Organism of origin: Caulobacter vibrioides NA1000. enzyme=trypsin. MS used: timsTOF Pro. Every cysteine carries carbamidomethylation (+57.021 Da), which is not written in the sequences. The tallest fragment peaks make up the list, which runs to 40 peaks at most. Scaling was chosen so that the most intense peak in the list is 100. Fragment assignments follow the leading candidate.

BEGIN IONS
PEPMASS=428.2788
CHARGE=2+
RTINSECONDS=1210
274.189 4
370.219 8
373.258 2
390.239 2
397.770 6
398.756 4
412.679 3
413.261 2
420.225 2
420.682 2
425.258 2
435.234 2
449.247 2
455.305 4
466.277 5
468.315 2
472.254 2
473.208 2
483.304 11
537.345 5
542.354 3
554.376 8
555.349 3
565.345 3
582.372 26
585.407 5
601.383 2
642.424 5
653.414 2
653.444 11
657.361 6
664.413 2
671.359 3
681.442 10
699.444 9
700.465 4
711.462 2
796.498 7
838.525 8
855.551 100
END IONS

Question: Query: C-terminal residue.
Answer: It is arginine (R).

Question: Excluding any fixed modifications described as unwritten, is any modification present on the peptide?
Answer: Negative.

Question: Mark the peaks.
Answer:
274.189 y2 +VR
373.258 y3 +V
585.407 y5 +VL
642.424 y6 +G
699.444 y7 +G
370.219 b4
483.304 b5 +L
582.372 b6 +V
681.442 b7 +V
466.277 b5-NH3
565.345 b6-NH3
664.413 b7-NH3
455.305 a5
554.376 a6
653.444 a7
855.551 prec

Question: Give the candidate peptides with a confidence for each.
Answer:
* RGGVLVVR | 99%

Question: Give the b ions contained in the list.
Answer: b4, b5, b6 and b7.

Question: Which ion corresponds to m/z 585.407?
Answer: m/z 585.407 = y5; the last 5 residues (VLVVR), charge 1+.

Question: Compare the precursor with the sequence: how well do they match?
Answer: From the calculated m/z, 428.2798, an error of -2.3 ppm follows.

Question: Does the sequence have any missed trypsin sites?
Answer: Yes, 1; the enzyme did not cut after R1.